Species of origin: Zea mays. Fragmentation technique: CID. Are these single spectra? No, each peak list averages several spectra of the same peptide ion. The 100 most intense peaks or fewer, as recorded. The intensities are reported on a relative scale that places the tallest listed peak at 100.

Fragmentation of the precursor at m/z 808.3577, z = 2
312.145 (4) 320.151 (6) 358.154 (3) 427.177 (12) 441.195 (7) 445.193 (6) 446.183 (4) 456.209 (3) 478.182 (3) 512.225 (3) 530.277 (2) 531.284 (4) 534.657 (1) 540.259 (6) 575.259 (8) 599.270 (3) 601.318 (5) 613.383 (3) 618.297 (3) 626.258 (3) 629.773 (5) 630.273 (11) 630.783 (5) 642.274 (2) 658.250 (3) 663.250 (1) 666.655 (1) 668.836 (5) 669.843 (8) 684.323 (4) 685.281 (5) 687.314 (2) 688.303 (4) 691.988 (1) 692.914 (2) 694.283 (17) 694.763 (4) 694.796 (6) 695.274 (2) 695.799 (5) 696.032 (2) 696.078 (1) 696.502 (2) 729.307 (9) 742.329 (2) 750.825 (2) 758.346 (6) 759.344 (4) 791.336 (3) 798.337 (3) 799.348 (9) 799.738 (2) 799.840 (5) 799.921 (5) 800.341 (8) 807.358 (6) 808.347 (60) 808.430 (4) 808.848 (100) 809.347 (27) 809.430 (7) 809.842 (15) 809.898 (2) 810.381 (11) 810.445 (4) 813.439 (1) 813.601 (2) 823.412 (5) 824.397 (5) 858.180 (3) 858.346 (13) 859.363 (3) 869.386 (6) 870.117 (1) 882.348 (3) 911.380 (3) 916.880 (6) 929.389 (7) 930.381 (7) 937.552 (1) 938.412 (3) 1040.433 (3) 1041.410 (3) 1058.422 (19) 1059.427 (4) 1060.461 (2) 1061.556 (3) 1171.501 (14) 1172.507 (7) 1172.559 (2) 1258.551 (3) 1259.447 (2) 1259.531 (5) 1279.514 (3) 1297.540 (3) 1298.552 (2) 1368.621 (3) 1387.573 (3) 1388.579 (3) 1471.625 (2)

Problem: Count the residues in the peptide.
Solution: Number of residues: 15.

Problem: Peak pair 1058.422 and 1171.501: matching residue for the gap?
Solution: A difference of 113.079 is observed; it matches leucine or isoleucine (L/I), residue mass 113.084.

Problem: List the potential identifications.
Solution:
* DIESLEAESDAHGDK 99%

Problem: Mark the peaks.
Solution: 808.848 (prec^2+ M+1) | 808.347 (prec^2+) | 809.347 (prec^2+ M+2) | 1058.422 (y10) | 694.283 (y13^2+) | 809.842 (prec^2+ M+3) | 1171.501 (y11) | 858.346 (y8) | 427.177 (b4-H2O) | 729.307 (y7) | 799.348 (prec-H2O^2+) | 800.341 (prec-H2O^2+ M+2) | 930.381 (y9 M+1) | 1172.507 (y11 M+1) | 929.389 (y9) | 758.346 (b7) | 445.193 (b4) | 540.259 (b5-H2O) | 869.386 (b8-H2O) | 694.796 (y13^2+ M+1) | 799.840 (prec-H2O^2+ M+1) | 685.281 (y13-H2O^2+) | 629.773 (y12^2+) | 1059.427 (y10 M+1) | 759.344 (b7 M+1) | 1387.573 (y13) | 1297.540 (b12) | 911.380 (y9-H2O) | 1258.551 (y12) | 456.209 (y4) | 859.363 (y8 M+1) | 358.154 (b3) | 1040.433 (y10-H2O) | 1041.410 (y10-NH3) | 1279.514 (b12-H2O) | 1388.579 (y13 M+1) | 750.825 (y14^2+) | 642.274 (y6) | 742.329 (y14-NH3^2+) | 1298.552 (b12 M+1) | 687.314 (b6)

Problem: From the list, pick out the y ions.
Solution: y4, y6, y7, y8, y9, y10, y11, y12, y13 and y14.

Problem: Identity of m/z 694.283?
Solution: At m/z 694.283 the ion is y13^2+, which denotes the last 13 residues (ESLEAESDAHGDK), charge 2+.

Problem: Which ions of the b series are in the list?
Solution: b3, b4, b6, b7 and b12.